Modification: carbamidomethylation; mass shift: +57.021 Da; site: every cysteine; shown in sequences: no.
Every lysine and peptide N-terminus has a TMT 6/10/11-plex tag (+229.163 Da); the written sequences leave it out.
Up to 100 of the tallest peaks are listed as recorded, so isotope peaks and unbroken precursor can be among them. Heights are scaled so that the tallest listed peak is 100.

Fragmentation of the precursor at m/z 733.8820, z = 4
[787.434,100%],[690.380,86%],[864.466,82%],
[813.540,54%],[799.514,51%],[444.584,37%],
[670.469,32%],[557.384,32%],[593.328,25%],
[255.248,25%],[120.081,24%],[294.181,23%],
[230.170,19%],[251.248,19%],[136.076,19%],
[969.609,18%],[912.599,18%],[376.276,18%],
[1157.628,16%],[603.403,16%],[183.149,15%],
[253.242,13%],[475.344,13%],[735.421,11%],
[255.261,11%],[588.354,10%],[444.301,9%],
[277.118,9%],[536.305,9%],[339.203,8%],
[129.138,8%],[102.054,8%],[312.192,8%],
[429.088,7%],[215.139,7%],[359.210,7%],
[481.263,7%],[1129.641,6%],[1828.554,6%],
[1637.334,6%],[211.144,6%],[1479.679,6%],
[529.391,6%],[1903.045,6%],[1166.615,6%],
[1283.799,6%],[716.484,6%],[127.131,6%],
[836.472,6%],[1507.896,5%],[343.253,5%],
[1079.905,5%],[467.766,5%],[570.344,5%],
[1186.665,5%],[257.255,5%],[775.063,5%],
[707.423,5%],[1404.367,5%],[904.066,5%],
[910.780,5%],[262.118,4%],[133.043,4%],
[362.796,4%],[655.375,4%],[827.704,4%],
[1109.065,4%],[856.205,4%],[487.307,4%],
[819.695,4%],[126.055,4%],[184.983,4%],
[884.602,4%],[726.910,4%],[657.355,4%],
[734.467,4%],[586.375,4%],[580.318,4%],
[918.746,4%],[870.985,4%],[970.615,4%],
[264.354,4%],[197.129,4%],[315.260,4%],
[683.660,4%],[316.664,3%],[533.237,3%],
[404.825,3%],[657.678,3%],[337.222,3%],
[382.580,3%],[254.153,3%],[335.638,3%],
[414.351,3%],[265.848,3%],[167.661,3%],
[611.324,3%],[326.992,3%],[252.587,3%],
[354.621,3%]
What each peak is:
  102.054 immonium E
  120.081 immonium F
  127.131 reporter ion
  129.138 reporter ion
  133.043 immonium C(cam)
  136.076 immonium Y
  197.129 internal TI-H2O
  215.139 internal TI
  230.170 whole tag
  262.118 internal NF
  277.118 internal FE
  315.260 a1
  343.253 b1
  376.276 y1
  444.301 b2
  529.391 a3
  536.305 y2
  557.384 b3
  593.328 y3
  670.469 b4
  690.380 y4
  787.434 y5
  799.514 b5
  884.602 a6
  912.599 b6
  969.609 b7
  970.615 b7 13C
  1129.641 b8
  1186.665 b9
Peptide: LTILEIGCGTGTNFEFYPPGCK - 99%
PTMs: only the fixed ones | Formula: C127[13C]8H208N28[15N]2O38S2 | Error: +2.5 ppm | Bond coverage: 14 of 21 | Species: Cyprinodon variegatus
Likely interfering peptide: GSLTFEPLTLVPIQVK (3+, m/z 734.12): y2 475.344, b3 487.307, b4 588.354, y3 603.403, y4 716.484, b5 735.421, y5 813.540, b6 864.466

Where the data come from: In terms of species, the sample is from Cyprinodon variegatus. Liver proteins extracted in urea/thiourea/CHAPS by sonication, acetone precipitated, trypsin digested, TMT10-plex labelled, pooled, high-pH reversed-phase fractionated into 8 fractions; nanoLC (EASY-nLC) ESI-MS/MS on LTQ Orbitrap Elite. Sample details: run type: fraction series; material: liver; sex: male; TMT mix: 5 ethinyl estradiol 100 ng/L pools and 5 solvent control (DMSO) pools; time: 7 days exposure. The sample was digested using trypsin. The data come from LTQ Orbitrap Elite.